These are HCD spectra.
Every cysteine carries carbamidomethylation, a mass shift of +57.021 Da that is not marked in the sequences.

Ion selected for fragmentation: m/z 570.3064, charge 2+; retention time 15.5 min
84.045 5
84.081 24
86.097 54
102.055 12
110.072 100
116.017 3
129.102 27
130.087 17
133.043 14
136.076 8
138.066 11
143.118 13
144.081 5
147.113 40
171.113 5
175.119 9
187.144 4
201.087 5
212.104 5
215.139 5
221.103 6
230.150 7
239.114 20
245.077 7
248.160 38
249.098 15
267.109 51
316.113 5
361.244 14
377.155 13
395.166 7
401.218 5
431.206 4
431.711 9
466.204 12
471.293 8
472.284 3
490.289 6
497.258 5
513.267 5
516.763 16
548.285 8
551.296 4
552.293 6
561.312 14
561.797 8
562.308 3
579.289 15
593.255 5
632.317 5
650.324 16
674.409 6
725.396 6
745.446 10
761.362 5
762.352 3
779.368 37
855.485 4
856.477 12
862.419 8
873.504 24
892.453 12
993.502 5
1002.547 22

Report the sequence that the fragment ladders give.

With a charge of 2+, the precursor at m/z 570.3064 amounts to 1138.598 Da as a neutral molecule.

y series, read from the C-terminus, starting from water plus a proton (19.018):
y1 147.113: +128.095 = K
y2 248.160: +101.047 = T
y3 361.244: +113.084 = L/I
y4 490.289: +129.045 = E
y6 674.409: +184.120 = a gap that fits A + L/I (order open)
y7 745.446: +71.037 = A
y8 873.504: +128.058 = Q
y9 1002.547: +129.043 = E
Last y ion to MH+: 137.06 = H

b series read N-terminus first; origin at a proton (1.007):
b2 267.109: +266.102 = a gap that fits E + H (order open)
b3 395.166: +128.057 = Q
b4 466.204: +71.038 = A
b5 579.289: +113.085 = L/I
b6 650.324: +71.035 = A
b7 779.368: +129.044 = E
b8 892.453: +113.085 = L/I
b9 993.502: +101.049 = T
MH+ less water exceeds the last b ion by 128.09, corresponding to K

The matching peptide is HEQALAELTK; 1138.598 Da is its calculated mass. The masses do not tell L from I, so that choice is not read from the ladders.

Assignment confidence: almost certain, 99%
Explained peaks: 147.113: y1, 248.160: y2, 361.244: y3, 490.289: y4, 674.409: y6, 745.446: y7, 873.504: y8, 1002.547: y9, 267.109: b2, 395.166: b3, 466.204: b4, 579.289: b5, 650.324: b6, 779.368: b7, 892.453: b8, 993.502: b9, 497.258: b9^2+, 129.102: y1-H2O, 130.087: y1-NH3, 230.150: y2-H2O, 856.477: y8-NH3, 249.098: b2-H2O, 377.155: b3-H2O, 632.317: b6-H2O, 761.362: b7-H2O, 239.114: a2, 551.296: a5, 561.797: prec-NH3^2+, 187.144: internal-LT-CO, 201.087: internal-AE, 215.139: internal-LT, 84.045: E-H2O immonium, 84.081: K-NH3 immonium, 86.097: L/I immonium, 102.055: E immonium, 110.072: H immonium